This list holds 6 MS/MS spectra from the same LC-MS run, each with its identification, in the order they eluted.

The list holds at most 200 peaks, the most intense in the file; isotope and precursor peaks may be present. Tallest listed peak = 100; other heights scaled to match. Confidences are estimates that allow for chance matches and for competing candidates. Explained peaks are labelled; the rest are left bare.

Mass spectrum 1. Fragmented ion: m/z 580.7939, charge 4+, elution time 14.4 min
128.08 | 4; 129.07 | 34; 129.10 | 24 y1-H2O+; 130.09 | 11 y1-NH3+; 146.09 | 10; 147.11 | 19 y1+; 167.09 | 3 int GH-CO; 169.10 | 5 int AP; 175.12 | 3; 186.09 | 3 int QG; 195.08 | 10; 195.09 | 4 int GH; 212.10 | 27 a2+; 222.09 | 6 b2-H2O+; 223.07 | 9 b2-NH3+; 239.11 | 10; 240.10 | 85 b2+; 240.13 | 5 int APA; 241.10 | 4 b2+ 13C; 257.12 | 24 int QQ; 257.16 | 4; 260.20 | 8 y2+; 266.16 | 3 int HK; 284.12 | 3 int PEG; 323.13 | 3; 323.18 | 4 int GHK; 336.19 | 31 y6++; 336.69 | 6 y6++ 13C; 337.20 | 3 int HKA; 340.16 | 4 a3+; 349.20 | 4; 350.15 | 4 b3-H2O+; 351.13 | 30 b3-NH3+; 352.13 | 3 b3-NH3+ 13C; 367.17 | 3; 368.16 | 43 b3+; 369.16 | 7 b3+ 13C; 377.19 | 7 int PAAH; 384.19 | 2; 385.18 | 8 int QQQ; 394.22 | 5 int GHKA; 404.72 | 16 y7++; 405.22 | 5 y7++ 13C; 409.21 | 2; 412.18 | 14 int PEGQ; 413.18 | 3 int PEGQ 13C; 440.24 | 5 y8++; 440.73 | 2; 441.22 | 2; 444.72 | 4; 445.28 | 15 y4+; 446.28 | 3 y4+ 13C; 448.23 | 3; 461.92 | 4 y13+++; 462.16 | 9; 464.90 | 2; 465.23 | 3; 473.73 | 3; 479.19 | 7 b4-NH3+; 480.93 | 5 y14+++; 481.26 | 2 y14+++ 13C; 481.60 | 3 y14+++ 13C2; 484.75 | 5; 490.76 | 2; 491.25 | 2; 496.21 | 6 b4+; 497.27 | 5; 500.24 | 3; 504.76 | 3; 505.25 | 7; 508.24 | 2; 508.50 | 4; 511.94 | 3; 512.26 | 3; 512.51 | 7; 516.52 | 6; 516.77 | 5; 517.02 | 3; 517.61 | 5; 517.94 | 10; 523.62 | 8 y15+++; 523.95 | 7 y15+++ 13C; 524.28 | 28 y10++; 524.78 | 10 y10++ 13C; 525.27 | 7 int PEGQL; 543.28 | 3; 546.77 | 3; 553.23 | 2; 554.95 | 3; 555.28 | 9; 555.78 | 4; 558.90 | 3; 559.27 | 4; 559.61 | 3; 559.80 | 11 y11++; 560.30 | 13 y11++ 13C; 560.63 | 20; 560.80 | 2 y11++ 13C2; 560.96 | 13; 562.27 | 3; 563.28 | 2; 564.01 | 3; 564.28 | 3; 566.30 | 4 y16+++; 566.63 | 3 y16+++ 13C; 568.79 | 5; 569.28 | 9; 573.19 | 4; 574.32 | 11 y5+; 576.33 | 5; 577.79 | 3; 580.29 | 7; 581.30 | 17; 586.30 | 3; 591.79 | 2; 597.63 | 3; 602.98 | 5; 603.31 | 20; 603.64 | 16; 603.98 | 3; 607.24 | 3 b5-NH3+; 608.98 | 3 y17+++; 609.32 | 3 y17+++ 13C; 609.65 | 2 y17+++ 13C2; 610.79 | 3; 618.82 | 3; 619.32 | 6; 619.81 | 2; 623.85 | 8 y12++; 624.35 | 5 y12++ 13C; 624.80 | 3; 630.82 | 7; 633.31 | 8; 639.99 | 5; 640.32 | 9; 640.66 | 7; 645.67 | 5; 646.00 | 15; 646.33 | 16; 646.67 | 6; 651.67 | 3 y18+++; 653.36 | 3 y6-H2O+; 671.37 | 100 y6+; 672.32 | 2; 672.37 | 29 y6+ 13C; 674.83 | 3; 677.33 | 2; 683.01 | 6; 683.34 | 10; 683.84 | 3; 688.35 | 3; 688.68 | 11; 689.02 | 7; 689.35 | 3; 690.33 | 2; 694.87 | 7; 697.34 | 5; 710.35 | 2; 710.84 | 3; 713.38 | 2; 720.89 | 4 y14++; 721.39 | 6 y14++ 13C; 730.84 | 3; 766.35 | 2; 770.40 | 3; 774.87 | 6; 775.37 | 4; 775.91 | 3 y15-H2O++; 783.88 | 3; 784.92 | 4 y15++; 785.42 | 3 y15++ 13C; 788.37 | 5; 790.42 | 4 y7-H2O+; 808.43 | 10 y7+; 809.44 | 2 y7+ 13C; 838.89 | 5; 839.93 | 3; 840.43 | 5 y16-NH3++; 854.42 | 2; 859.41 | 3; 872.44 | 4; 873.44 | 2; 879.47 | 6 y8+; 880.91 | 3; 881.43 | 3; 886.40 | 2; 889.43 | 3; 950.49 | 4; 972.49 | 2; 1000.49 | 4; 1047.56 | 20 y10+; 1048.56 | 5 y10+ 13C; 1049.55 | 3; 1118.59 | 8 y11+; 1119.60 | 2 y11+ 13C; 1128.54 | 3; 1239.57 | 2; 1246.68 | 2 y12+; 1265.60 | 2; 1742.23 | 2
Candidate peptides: {"[-17.0265]-QQQQQQQGHKAPAAHPEGQLK": 0.99}
Organism: Homo sapiens

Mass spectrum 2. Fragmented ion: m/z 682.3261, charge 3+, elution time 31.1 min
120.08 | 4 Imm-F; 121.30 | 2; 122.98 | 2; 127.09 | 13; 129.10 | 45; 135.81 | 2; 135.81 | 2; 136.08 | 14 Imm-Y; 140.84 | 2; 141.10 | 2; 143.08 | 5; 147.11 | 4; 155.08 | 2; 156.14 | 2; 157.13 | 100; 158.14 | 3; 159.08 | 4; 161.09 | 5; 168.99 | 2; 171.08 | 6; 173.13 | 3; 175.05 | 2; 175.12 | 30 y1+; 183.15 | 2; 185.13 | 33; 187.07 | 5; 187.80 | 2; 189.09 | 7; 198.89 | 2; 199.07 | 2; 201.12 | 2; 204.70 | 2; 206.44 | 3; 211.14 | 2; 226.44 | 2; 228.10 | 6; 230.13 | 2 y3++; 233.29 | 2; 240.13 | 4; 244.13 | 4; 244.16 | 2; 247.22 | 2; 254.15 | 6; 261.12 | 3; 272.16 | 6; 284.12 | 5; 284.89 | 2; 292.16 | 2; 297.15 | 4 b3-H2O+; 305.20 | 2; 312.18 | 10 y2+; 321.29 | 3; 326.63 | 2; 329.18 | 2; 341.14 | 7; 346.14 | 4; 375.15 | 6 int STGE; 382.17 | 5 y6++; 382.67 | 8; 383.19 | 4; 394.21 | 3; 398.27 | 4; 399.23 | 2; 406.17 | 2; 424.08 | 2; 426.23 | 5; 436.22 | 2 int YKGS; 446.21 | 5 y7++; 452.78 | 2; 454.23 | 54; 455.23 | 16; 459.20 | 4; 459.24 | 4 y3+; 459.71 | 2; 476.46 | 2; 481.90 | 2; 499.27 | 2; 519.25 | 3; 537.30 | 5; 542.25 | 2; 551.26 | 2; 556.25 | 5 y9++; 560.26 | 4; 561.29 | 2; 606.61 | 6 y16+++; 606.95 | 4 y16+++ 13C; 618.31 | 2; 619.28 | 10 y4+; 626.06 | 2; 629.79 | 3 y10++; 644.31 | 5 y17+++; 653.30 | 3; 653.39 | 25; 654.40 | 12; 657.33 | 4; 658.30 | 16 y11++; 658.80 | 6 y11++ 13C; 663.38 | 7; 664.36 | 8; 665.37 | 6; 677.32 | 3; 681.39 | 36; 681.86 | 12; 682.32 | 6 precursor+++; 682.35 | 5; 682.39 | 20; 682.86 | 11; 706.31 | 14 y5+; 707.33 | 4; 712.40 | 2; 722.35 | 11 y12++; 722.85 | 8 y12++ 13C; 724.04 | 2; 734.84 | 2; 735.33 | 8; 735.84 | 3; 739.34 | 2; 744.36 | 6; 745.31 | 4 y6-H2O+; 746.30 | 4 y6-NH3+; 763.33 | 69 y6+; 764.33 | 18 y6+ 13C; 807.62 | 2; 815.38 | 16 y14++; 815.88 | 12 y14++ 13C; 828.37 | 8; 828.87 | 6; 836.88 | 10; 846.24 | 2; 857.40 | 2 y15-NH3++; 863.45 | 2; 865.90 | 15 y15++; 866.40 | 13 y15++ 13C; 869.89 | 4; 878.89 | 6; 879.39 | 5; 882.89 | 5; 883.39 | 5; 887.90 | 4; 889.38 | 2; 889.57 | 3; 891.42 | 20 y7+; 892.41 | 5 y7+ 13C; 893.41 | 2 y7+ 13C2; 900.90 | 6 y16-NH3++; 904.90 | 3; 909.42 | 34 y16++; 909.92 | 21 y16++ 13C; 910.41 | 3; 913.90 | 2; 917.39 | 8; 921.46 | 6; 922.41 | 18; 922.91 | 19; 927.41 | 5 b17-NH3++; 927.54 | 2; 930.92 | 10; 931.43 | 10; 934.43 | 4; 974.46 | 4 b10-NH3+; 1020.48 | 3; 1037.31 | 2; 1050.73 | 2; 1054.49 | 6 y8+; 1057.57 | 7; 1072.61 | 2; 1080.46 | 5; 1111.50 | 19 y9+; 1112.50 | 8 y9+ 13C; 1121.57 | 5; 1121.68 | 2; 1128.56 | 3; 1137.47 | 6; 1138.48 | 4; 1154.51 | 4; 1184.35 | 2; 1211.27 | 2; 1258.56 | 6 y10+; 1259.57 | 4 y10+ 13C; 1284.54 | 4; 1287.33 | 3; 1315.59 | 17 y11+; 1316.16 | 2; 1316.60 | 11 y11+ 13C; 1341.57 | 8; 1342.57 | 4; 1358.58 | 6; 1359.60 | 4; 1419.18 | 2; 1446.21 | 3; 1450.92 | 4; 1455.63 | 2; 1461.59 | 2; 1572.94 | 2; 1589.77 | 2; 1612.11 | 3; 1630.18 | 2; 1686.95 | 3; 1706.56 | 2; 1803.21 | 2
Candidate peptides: {"[+43.0058]-ALSTGEKGFGYKGSC[+57.0215]FHR": 0.99}
Organism: Homo sapiens

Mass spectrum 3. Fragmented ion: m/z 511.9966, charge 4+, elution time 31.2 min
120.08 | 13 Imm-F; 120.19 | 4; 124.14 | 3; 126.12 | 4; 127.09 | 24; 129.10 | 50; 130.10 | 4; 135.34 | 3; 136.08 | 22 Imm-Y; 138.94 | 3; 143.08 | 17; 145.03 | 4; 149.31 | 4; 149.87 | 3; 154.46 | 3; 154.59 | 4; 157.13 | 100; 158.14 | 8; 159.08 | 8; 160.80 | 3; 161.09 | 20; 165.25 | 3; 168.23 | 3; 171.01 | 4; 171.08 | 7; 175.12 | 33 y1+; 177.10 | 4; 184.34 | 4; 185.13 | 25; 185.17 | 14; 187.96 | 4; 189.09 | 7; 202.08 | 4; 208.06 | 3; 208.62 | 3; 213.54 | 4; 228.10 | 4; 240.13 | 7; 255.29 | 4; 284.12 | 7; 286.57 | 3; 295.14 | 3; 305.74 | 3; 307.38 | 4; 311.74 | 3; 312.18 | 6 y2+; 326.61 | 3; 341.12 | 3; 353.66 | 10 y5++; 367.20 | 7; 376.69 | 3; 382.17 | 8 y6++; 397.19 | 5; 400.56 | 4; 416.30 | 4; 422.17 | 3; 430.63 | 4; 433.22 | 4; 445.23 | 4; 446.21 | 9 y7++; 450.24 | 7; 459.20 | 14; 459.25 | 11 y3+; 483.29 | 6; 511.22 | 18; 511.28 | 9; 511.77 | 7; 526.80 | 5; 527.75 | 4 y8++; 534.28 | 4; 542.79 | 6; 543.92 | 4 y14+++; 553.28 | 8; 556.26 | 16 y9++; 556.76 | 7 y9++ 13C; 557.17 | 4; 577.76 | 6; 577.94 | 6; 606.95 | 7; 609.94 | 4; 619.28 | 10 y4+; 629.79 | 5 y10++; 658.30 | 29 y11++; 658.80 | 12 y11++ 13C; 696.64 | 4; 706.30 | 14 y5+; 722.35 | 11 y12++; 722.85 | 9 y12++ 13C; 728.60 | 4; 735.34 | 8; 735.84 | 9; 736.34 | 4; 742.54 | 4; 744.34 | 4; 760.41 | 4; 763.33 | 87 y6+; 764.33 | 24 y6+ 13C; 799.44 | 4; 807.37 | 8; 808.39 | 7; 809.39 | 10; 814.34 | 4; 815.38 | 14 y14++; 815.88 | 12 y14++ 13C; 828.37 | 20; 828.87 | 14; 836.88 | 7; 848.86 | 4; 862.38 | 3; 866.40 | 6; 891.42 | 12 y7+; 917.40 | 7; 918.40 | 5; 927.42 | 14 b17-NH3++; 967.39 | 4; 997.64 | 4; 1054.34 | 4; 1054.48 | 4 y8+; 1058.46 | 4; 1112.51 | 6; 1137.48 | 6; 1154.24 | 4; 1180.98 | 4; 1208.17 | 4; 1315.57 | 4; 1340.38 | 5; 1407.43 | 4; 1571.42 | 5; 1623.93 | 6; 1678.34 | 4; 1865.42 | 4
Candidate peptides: {"[+43.0058]-ALSTGEKGFGYKGSC[+57.0215]FHR": 0.99}
Organism: Homo sapiens

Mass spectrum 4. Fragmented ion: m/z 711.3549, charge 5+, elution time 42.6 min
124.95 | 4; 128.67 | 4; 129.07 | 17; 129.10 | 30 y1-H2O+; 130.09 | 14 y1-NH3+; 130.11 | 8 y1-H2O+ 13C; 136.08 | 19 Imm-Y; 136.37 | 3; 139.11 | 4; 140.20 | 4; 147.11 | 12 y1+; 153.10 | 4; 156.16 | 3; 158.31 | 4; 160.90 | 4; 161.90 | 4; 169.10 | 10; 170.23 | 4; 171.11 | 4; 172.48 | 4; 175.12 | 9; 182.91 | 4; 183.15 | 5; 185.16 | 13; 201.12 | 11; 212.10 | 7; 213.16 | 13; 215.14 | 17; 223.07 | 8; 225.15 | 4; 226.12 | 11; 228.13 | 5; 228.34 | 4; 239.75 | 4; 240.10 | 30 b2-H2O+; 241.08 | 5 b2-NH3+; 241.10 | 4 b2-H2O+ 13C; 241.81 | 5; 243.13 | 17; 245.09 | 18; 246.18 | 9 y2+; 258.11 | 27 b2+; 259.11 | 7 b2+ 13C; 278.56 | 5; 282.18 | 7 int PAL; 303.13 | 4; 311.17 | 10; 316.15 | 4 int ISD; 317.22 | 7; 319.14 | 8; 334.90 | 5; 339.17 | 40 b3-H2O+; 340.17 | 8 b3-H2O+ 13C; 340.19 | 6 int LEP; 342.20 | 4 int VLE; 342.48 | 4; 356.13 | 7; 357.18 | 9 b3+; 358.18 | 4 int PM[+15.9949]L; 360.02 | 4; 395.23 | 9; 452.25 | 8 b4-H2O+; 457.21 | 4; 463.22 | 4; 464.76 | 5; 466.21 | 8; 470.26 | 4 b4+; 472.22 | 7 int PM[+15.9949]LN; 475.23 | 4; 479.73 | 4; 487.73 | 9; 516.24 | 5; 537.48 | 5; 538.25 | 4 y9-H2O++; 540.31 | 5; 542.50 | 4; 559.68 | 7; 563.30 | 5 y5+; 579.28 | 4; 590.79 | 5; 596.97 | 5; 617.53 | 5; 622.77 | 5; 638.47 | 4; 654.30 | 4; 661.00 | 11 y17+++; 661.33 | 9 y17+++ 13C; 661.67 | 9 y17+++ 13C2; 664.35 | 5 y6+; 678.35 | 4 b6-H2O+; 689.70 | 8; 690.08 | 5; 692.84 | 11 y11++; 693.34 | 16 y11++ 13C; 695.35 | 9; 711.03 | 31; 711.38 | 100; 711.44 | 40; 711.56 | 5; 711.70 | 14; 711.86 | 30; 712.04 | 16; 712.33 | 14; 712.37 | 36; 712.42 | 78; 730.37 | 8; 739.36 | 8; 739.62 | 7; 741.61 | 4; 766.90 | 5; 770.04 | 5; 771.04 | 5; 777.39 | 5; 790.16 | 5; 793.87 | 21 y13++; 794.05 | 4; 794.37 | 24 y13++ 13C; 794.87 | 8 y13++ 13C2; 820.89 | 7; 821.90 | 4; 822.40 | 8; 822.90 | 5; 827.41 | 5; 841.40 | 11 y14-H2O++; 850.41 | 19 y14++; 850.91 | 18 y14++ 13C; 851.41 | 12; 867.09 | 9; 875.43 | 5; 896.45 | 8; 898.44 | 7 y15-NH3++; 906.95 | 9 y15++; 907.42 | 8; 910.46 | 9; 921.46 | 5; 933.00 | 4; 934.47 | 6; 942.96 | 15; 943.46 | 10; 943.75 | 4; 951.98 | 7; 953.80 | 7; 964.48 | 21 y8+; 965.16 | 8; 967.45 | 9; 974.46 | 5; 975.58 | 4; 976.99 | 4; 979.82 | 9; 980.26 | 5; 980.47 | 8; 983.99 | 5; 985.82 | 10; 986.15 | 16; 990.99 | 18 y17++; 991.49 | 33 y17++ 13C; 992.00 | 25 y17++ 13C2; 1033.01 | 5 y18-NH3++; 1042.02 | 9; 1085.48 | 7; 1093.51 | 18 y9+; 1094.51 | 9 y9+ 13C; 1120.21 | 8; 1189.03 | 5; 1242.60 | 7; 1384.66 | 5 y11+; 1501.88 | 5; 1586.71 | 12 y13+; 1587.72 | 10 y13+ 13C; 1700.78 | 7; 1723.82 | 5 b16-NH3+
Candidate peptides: {"EQVLEPM[+15.9949]LNGTDKTPALISDYKEYHTDTTVK": 0.90}
Organism: Homo sapiens

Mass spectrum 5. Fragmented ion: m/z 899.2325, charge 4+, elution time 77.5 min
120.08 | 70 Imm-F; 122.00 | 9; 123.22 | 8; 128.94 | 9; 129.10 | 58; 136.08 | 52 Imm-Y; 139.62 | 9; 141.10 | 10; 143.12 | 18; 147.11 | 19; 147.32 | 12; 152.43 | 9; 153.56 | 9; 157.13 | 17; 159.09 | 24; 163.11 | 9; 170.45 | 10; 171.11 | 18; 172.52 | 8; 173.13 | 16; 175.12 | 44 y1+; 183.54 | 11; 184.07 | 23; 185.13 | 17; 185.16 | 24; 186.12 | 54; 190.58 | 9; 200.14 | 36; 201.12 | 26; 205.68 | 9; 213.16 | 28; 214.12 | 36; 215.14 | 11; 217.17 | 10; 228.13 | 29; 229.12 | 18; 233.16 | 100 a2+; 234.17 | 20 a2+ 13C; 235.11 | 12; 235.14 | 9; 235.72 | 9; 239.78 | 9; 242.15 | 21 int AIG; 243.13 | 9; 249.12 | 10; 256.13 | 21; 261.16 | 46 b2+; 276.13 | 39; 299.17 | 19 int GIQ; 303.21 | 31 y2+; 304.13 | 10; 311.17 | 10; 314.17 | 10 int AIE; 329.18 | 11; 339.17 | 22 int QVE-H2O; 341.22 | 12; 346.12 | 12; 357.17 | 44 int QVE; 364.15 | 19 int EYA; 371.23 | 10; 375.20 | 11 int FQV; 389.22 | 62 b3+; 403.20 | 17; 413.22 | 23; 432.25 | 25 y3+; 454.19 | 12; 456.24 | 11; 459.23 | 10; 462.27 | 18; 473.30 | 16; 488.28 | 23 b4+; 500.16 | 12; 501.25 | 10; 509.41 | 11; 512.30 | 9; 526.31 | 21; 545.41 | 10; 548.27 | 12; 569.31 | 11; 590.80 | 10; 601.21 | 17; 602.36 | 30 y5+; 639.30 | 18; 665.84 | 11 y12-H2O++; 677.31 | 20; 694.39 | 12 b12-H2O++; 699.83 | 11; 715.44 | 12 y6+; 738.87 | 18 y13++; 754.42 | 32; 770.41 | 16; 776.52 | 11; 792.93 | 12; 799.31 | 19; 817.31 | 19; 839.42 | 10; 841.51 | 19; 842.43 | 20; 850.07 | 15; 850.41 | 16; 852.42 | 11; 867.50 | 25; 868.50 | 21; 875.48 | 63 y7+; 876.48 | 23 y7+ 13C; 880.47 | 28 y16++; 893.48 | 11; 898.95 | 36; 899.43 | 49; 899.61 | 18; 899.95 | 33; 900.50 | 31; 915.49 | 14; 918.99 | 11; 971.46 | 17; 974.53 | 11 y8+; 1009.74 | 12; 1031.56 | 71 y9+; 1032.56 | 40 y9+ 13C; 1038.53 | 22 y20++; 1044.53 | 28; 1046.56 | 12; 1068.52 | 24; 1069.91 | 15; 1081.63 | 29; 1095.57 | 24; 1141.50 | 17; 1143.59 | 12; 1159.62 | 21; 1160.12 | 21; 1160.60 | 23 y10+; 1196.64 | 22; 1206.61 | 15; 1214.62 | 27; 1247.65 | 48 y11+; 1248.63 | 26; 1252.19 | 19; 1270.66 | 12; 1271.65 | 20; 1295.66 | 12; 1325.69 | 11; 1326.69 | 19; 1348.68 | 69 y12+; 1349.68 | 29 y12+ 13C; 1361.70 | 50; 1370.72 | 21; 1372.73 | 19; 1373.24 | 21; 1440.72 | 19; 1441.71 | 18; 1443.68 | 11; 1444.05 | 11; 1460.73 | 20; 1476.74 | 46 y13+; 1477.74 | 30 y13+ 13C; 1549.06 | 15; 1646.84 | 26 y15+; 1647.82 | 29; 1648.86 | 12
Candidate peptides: {"LFQVEYAIEAIKLGSTAIGIQTSEGVC[+57.0215]LAVEKR": 0.99}
Organism: Homo sapiens

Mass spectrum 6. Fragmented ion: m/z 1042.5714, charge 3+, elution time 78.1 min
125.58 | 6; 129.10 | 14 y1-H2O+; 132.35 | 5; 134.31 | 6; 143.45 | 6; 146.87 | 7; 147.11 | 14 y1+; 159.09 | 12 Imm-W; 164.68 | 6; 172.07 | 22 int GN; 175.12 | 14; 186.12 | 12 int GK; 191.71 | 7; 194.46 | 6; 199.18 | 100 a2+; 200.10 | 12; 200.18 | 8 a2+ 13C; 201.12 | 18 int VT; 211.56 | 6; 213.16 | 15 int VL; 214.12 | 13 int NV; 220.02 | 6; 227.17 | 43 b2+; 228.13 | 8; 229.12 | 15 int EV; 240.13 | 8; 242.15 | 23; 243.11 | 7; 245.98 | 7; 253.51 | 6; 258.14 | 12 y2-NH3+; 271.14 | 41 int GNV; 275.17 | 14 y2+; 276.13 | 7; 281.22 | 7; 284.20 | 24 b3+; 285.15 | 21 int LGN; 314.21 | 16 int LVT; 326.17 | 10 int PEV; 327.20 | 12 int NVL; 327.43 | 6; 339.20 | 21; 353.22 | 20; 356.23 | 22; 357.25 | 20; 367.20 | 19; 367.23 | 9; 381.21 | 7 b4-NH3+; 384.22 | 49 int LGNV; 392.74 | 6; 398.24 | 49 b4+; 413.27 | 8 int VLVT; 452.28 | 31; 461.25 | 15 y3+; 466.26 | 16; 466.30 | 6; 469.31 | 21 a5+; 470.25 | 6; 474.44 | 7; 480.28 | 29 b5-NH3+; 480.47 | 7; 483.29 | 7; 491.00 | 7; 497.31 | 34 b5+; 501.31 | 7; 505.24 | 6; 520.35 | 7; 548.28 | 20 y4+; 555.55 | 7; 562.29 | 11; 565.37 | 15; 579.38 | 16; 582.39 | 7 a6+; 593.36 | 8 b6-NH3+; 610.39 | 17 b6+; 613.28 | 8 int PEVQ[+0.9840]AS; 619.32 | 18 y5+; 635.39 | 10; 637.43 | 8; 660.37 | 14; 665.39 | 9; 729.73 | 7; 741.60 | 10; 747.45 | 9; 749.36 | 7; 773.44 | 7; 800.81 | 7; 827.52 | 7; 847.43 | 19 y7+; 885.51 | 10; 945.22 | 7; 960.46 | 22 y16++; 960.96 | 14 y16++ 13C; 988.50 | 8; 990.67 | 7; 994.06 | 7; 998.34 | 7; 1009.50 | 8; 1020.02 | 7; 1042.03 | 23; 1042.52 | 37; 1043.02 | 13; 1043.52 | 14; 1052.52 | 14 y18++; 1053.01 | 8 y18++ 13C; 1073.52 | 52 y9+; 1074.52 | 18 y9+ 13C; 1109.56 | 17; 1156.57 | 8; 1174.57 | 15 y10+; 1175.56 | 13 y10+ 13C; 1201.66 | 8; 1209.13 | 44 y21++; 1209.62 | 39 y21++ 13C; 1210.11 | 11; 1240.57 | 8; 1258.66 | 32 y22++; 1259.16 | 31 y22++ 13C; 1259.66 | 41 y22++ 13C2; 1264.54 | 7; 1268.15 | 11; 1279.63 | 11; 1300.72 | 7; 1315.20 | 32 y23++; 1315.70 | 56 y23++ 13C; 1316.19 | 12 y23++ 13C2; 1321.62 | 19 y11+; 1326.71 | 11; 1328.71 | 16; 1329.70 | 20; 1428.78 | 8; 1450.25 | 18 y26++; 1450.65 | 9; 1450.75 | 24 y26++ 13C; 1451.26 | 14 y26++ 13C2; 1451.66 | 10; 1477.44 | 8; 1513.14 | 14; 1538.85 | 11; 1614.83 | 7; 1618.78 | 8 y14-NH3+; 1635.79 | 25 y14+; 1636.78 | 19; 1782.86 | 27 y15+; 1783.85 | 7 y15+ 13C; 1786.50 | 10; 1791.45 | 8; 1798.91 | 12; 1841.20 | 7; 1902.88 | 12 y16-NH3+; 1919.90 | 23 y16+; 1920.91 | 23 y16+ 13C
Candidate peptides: {"LLGNVLVTVLAIHFGKEFTPEVQ[+0.9840]ASWQK": 0.99}

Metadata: The biological source of the sample is Homo sapiens. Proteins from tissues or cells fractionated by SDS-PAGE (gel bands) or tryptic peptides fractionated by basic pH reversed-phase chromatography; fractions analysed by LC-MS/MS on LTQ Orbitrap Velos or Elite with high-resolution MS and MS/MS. Digestion protease: trypsin. Method used for fragmentation: HCD.